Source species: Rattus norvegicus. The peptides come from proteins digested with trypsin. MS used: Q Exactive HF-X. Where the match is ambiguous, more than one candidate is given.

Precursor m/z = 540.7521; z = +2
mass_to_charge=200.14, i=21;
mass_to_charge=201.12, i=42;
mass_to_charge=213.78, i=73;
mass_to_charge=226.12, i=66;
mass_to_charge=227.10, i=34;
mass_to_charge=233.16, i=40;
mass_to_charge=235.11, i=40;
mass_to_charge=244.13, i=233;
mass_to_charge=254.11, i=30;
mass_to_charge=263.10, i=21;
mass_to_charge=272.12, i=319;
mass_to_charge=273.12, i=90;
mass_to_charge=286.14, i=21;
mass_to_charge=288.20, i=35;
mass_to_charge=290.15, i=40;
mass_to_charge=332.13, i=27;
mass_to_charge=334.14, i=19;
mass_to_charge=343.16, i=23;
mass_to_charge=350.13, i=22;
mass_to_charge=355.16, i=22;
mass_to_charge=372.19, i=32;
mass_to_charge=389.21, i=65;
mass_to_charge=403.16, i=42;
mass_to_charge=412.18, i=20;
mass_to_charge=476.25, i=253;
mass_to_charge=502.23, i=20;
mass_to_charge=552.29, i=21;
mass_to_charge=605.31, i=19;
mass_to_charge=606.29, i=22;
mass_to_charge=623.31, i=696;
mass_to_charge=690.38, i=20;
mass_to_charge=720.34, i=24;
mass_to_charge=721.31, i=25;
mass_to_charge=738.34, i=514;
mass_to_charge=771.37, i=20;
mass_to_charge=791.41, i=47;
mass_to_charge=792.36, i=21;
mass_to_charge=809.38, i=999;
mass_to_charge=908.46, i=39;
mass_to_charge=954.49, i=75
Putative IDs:
  DGVADFSVDR	confident
PTMs: none
Chemical formula: C45H69N13O18
Monoisotopic mass: 1079.4884 Da
Cleavages seen: 7 of 9
Protein match: Oxygen-dependent coproporphyrinogen-III oxidase, mitochondrial (Cpox, Q3B7D0)
Protein positions: 160-169
Species: Rattus norvegicus
Precursor neutral mass: 1079.490 Da
Peptide ends: one end was not made by the enzyme
Order not shown by the fragments: D1-G2, D9-R10
Fragment annotation:
- 244.13: a3
- 254.11: b3-H2O
- 263.10: internal DF
- 272.12: b3
- 273.12: y2-NH3
- 286.14: internal VAD
- 290.15: y2
- 334.14: internal ADF
- 343.16: b4
- 372.19: y3-NH3
- 389.21: y3
- 476.25: y4
- 605.31: y5-H2O
- 606.29: y5-NH3
- 623.31: y5
- 720.34: y6-H2O
- 721.31: y6-NH3
- 738.34: y6
- 792.36: y7-NH3
- 809.38: y7
- 908.46: y8